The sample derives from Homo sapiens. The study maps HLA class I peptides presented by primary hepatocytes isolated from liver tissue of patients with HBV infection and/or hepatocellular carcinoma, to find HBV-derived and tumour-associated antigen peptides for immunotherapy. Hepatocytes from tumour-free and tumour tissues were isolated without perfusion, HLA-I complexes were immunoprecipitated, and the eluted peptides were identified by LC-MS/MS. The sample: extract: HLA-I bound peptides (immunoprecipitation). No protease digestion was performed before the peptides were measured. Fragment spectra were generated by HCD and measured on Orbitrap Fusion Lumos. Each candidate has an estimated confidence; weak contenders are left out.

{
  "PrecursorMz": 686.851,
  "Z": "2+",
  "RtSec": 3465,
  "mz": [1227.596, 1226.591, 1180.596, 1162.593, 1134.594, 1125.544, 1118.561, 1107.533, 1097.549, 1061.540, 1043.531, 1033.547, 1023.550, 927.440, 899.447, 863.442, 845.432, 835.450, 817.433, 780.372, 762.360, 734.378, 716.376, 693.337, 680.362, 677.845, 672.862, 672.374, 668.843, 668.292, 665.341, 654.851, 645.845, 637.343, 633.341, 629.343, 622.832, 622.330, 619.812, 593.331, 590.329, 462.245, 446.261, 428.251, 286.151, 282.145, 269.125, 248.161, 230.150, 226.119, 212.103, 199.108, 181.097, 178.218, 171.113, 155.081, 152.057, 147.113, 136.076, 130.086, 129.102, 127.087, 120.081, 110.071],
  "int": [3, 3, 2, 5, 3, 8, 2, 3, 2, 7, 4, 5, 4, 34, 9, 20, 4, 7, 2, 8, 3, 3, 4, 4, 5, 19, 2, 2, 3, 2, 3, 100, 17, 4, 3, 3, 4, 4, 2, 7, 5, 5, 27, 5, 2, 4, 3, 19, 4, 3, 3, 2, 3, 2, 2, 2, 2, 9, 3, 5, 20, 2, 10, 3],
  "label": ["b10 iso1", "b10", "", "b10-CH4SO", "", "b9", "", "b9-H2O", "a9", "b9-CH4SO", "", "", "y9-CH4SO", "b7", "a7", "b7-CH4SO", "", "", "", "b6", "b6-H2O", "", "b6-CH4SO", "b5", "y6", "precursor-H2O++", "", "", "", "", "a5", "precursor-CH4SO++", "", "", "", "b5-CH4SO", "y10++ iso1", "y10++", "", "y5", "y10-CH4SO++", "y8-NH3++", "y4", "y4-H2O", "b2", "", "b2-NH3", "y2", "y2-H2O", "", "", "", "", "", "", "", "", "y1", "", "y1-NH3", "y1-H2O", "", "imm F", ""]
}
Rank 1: ERM[Oxidation]FLSFPTTK - 0.99
Intensity explained: 79%
Backbone bonds with an ion: 7 of 10
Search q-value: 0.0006
Residues the ladder does not order: M3-L5, P8-T9